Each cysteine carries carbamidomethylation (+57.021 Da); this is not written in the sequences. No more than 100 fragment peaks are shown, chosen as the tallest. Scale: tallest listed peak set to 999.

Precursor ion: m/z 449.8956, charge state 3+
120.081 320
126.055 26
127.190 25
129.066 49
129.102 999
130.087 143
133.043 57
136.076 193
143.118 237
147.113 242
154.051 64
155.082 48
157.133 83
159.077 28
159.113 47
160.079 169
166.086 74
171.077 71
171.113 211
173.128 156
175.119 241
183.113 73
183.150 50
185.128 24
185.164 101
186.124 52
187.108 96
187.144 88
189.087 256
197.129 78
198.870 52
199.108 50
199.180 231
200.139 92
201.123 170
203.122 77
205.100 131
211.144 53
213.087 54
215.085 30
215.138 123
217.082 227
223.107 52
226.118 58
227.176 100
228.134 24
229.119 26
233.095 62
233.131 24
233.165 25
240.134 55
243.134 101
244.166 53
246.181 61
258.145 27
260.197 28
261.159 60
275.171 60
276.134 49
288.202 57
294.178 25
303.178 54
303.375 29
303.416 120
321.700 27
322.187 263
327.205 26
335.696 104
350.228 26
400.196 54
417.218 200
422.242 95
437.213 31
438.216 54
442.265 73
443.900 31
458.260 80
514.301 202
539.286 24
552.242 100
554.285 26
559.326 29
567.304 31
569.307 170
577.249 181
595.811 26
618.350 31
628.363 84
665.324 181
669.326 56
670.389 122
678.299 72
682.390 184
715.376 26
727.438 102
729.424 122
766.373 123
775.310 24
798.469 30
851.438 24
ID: AKLELDTCNQR
Conf.: 90%
Modifications: only the fixed ones
Calculated monoisotopic mass: 1346.6612 Da
Precursor error: +2.8 ppm
Matched intensity: 11%
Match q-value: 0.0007
Neutral mass: 1346.665 Da
Order not shown by the fragments: A1-K2, L3-E4, L5-D6
Fragment assignments:
y1 175.119
y3 417.218
y4 577.249
b2 200.139
b4 442.265
b2-NH3 183.113
y5 678.299
imm(C(cam)) 133.043
y3-NH3 400.196
y2 303.178
y6-H2O 775.310

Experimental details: The proteins had been digested by trypsin. Tandem mass spectra were obtained by HCD.